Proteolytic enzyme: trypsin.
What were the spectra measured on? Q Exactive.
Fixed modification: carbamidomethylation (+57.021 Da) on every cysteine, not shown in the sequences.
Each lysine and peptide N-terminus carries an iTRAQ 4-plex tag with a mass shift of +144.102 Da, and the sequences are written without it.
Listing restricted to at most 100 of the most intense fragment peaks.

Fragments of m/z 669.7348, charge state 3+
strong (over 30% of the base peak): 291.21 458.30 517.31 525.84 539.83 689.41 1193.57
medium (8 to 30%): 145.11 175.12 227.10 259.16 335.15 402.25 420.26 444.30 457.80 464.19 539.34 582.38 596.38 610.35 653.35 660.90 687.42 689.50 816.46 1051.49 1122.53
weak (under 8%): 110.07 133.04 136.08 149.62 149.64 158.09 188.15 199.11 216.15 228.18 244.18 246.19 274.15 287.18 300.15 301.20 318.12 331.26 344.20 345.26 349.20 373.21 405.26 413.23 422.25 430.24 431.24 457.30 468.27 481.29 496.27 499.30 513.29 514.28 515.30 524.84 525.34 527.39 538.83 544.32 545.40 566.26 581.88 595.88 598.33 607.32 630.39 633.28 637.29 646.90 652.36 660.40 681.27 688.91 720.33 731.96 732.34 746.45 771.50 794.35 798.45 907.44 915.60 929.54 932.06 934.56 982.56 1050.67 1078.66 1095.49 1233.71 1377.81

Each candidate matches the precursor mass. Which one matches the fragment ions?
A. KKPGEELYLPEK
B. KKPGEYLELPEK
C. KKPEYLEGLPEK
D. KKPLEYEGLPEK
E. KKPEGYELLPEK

C
In terms of matched b and y ions, the counts are 9 for A, 9 for B, 18 for C, 13 for D and 11 for E.

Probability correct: 99%
Ions assigned: 291.21 is y(1), 420.26 is y(2), 517.31 is y(3), 259.16 is y(3) 2+, 630.39 is y(4), 687.42 is y(5), 816.46 is y(6), 929.54 is y(7), 689.50 is b(2), 345.26 is b(2) 2+, 915.60 is b(4), 458.30 is b(4) 2+, 1078.66 is b(5), 539.83 is b(5) 2+, 596.38 is b(6) 2+, 660.90 is b(7) 2+, 1377.81 is b(8), 689.41 is b(8) 2+, 402.25 is y(2)-H2O, 499.30 is y(3)-H2O, 798.45 is y(6)-H2O, 1050.67 is a(5), 199.11 is int PE-CO, 227.10 is int PE, 300.15 is int LEG, 136.08 is imm Y, 145.11 is cleaved tag